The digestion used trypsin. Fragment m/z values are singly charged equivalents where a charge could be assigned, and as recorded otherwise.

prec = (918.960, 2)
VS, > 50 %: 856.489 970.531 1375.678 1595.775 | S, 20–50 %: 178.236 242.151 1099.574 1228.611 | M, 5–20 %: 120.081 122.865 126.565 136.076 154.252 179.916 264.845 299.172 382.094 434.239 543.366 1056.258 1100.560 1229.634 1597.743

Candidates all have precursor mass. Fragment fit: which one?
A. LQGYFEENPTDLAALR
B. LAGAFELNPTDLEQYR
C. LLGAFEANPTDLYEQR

(A)

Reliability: confident
Explained peaks:
| m/z | ion |
|---|---|
| 856.49 | y8 |
| 1375.68 | y12 |
| 1595.78 | y14 |
| 970.53 | y9 |
| 1099.57 | y10 |
| 1228.61 | y11 |
| 242.15 | b2 |
| 299.17 | b3 |
| 543.37 | y5 |
| 136.08 | imm(Y) |
| 120.08 | imm(F) |